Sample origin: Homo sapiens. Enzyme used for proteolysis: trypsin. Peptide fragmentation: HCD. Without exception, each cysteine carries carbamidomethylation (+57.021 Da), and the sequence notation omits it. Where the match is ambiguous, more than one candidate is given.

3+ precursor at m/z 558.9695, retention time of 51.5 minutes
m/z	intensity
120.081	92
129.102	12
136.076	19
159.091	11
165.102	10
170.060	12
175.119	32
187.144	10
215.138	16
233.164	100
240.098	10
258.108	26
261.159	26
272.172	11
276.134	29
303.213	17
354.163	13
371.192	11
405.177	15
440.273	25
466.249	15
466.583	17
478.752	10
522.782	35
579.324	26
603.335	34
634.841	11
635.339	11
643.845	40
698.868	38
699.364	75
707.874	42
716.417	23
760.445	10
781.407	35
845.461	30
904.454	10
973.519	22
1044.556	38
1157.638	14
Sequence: IFQEIAQELYHKR
Posterior probability: 99%
Next best: none found
Formula: C77H119N21O21; Monoisotopic mass: 1673.8889 Da; Mass error: -1.4 ppm; Explained intensity: 86%; Bonds covered: 12 of 12; Protein: Immunoglobulin superfamily member 6 (IGSF6, O95976); Taxon: Homo sapiens
Fragment ions:
175.119,y1
303.213,y2
440.273,y3
603.335,y4
716.417,y5
845.461,y6
973.519,y7
1044.556,y8
522.782,y8++
1157.638,y9
579.324,y9++
643.845,y10++
707.874,y11++
781.407,y12++
261.159,b2
478.752,y7-NH3++
634.841,y10-H2O++
698.868,y11-H2O++
699.364,y11-NH3++
233.164,a2
240.098,internal-QE-H2O
258.108,internal-QE
276.134,internal-FQ
371.192,internal-QEI
405.177,internal-FQE
120.081,imm F
136.076,imm Y
635.339,y10-H2O++ isotope